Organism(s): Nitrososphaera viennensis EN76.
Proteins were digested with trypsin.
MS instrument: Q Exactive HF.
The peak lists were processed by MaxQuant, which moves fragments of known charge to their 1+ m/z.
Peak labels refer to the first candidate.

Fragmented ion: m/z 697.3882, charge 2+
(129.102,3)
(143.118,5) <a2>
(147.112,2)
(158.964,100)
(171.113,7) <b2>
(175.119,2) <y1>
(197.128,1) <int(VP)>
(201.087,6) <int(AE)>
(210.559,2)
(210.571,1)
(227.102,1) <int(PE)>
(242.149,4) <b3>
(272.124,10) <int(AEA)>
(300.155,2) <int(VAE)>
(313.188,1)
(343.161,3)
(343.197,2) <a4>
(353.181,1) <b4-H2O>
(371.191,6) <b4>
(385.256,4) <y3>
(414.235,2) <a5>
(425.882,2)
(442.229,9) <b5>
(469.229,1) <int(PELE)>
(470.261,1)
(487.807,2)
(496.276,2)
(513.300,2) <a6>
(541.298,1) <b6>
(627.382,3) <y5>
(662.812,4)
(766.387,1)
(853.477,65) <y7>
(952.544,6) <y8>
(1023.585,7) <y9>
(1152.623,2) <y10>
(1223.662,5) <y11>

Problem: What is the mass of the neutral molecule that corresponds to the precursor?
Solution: 1392.762 Da, found by subtracting 1.00728 from the m/z and multiplying the difference by 2.

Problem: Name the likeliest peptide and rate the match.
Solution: AVAEAVPELEPLR 0.99

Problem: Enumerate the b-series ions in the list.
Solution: b2, b3, b4, b5 and b6.

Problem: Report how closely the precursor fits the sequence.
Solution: Theory gives m/z 697.3879; the error is then +0.4 ppm.